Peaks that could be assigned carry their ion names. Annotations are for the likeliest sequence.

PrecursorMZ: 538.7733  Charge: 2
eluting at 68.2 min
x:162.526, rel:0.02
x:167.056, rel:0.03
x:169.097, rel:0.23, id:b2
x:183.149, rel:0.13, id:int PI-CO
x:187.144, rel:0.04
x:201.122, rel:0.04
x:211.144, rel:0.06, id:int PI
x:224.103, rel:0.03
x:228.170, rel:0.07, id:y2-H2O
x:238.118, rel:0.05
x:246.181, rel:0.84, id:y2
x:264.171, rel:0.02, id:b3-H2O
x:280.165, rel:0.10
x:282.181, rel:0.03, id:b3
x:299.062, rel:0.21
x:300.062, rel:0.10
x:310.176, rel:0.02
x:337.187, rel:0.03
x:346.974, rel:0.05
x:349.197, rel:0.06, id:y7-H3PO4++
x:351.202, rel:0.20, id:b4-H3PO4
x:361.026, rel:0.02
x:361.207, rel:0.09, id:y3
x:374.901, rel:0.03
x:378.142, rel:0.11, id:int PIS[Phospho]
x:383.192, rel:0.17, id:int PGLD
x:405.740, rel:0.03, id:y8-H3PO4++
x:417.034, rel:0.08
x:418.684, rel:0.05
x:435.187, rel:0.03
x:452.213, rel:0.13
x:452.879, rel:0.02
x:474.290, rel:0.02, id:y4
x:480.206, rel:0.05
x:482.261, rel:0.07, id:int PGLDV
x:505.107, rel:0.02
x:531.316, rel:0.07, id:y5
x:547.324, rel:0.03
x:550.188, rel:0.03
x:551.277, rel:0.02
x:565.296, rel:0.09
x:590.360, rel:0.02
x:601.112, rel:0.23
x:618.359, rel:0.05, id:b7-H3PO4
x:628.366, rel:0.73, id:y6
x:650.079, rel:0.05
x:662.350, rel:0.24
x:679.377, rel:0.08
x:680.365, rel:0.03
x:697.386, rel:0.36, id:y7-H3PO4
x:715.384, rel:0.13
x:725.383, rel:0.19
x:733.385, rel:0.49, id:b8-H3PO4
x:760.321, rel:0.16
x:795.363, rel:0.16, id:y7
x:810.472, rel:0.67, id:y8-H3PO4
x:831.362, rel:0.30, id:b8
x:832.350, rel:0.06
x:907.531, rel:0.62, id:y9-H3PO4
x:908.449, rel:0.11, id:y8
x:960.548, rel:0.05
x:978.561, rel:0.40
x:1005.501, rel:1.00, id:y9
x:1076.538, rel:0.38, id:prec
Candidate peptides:
1. APIS[Phospho]PGLDVK, 99%
PTMs: phosphorylation on S4; Elemental formula: C45H78N11O17P; Theoretical neutral mass: 1075.5315 Da; Share of listed intensity explained: 70%; Bonds covered: 8 of 9

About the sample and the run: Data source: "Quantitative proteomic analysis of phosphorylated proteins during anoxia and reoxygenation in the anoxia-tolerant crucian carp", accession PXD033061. Biological source: Carassius carassius. Sample conditions: material: brain; extract: phosphopeptides (TiO2 enrichment). The digest was prepared with trypsin. Spectra were acquired on Q Exactive.